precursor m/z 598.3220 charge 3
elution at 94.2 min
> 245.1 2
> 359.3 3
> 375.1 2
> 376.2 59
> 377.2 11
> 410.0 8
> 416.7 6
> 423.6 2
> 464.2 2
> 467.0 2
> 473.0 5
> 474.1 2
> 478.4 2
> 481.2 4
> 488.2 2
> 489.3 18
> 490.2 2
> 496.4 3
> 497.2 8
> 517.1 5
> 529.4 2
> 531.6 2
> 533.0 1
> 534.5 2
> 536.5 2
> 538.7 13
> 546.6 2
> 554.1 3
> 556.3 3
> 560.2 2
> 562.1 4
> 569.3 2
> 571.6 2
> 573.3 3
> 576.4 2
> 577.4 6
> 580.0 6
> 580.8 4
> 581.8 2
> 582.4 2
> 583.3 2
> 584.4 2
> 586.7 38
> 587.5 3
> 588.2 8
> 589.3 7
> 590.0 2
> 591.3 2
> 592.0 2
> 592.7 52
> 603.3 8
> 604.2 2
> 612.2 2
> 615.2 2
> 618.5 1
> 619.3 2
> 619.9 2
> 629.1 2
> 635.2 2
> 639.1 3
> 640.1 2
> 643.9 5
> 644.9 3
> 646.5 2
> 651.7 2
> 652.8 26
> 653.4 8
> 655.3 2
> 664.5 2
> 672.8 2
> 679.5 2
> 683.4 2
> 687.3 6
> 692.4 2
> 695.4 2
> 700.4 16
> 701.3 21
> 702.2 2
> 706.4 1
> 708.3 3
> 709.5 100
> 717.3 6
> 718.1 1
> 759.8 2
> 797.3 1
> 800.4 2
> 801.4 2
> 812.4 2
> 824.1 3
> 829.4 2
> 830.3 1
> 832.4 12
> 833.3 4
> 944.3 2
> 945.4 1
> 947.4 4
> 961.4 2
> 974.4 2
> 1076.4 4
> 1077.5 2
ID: (tmt)-DTAALMDENNLK(tmt) - 0.99
Mods: a TMT 6/10/11-plex tag on the N-terminus and a TMT 6/10/11-plex tag on K12 | Formula: C70[13C]8H131N17[15N]2O26S | Calculated mass: 1791.9442 Da | Error: -0.0 ppm | Matched intensity: 67% | Bonds covered: 8 of 11 | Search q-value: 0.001 | Order not shown by the fragments: D1-A3
Marked peaks:
* 376.2 = y1
* 377.2 = y1 13C
* 416.7 = b6²⁺
* 481.2 = y6²⁺
* 489.3 = y2
* 490.2 = y2 13C
* 517.1 = b3
* 538.7 = b8²⁺
* 586.7 = b9-H2O²⁺
* 588.2 = b4
* 592.7 = p-H2O³⁺
* 652.8 = b10²⁺
* 700.4 = b11-H2O²⁺ or y4-NH3
* 701.3 = b5
* 702.2 = b5 13C
* 709.5 = b11²⁺
* 717.3 = y4
* 718.1 = y4 13C
* 832.4 = b6
* 833.3 = b6 13C
* 947.4 = b7
* 961.4 = y6
* 1076.4 = b8
* 1077.5 = b8 13C

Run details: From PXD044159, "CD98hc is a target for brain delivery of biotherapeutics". Derived from Homo sapiens. Protease: trypsin. The fragmentation method was CID, and the measurements were made on Orbitrap Fusion. Low-resolution MS/MS; allow 0.5 m/z on fragment masses.